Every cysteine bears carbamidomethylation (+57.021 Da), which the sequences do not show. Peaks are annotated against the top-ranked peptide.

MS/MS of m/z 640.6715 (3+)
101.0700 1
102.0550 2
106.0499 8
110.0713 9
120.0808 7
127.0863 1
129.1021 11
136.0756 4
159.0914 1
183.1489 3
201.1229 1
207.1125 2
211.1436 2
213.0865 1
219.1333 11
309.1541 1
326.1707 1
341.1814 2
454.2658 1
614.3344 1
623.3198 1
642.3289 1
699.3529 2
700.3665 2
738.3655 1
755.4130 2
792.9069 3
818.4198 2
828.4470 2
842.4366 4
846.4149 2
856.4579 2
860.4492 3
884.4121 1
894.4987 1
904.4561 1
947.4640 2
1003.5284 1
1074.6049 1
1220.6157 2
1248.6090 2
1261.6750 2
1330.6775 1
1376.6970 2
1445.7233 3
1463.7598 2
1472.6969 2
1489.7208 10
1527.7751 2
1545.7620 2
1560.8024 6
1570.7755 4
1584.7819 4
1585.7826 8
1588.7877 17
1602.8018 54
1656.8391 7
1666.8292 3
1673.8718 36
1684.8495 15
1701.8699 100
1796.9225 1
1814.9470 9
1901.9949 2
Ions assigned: 106.0499 = y1, 120.0808 = imm F, 183.1489 = a2, 201.1229 = y2-H2O, 211.1436 = b2, 213.0865 = int PD, 219.1333 = y2, 326.1707 = b3, 341.1814 = int PDK, 454.2658 = b4, 699.3529 = b6, 792.9069 = b14-H2O²⁺, 818.4198 = a7, 842.4366 = y8-H2O, 846.4149 = b7, 860.4492 = y8, 947.4640 = b8, 1330.6775 = b11, 1527.7751 = b13-H2O, 1545.7620 = b13, 1584.7819 = b14-H2O, 1585.7826 = b14-NH3, 1602.8018 = b14, 1673.8718 = a15, 1684.8495 = b15-NH3, 1701.8699 = b15, 1796.9225 = b16-H2O, 1814.9470 = b16
Best match: LPDKNMFTINRNTGVIS
Reliability: 0.99
Mods: none; Molecular formula: C83H138N24O26S; Calculated mass: 1918.9935 Da; Mass error: -0.4 ppm; Share of listed intensity explained: 71%; Backbone bonds with an ion: 12 of 16; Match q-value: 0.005; Source protein: Cadherin-1 (CDH1, P12830); Residues: 311-327; Measured neutral mass: 1918.993 Da; Stretches of unproven order: L1-P2, N5-M6, N10-R11, N12-T13

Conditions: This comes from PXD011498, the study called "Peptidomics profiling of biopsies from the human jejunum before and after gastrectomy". This one is from Homo sapiens. The study asks whether the peptide hormone content of the human jejunum changes after total gastrectomy, which could explain the raised plasma GLP-1 and PYY seen after surgery. Jejunal biopsies taken at surgery were compared with endoscopic biopsies from the same site after surgery, using intact-peptide LC-MS/MS. The samples were not digested with a protease. Tandem mass spectra were obtained on Q Exactive.